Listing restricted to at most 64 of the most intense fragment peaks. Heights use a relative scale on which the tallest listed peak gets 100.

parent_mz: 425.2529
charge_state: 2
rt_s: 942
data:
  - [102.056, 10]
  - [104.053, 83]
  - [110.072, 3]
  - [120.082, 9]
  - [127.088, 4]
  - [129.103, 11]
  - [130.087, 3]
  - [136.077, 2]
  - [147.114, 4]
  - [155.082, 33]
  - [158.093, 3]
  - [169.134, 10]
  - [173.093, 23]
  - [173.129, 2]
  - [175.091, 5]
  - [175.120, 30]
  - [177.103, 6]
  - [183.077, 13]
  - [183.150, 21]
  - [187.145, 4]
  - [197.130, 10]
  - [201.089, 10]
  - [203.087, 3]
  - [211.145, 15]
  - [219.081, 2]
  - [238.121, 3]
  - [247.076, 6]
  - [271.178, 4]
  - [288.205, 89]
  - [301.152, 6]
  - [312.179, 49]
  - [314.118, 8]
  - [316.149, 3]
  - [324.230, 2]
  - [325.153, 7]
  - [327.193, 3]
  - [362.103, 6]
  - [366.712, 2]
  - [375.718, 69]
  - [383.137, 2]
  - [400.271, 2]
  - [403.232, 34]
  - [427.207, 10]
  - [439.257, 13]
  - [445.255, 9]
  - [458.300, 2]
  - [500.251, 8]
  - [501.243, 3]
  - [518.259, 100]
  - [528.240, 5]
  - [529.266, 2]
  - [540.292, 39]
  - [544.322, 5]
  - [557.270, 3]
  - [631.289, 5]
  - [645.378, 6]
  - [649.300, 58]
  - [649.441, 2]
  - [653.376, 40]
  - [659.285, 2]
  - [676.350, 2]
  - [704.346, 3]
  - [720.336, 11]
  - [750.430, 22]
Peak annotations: 175.120 y1 | 312.179 y2 | 427.207 y3 | 540.292 y4 | 653.376 y5 | 327.193 y5^2 | 750.430 y6 | 375.718 y6^2 | 197.130 b2 | 158.093 y1-NH3 | 366.712 y6-H2O^2 | 169.134 a2 | 324.230 int PLL | 439.257 int PLLD | 110.072 immonium H
Suggested sequence: VPLLDHR [near certain]
Molecular formula: C38H64N12O10; Theoretical neutral mass: 848.4868 Da; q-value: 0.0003; From protein: asparagine synthase (glutamine-hydrolyzing) (asnB, A0A4P6HQK1); Position in protein: 524-530; Stretches of unproven order: none

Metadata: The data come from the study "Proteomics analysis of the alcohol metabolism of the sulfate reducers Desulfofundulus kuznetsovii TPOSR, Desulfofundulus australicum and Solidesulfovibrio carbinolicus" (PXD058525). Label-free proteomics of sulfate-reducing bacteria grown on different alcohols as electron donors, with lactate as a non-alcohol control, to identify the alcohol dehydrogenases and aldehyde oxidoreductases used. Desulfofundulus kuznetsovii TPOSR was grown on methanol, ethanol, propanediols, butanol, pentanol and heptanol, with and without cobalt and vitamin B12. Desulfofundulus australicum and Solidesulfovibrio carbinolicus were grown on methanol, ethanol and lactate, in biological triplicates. Experimental condition: material: cells; genotype: wild type; treatment: electron donor: methanol; dose: 20 mM; medium: sulfate basal medium with cobalt and vitamin B12; time: mid-exponential phase. The proteins were cleaved with trypsin. MS/MS on Orbitrap Exploris 480, fragmentation by HCD.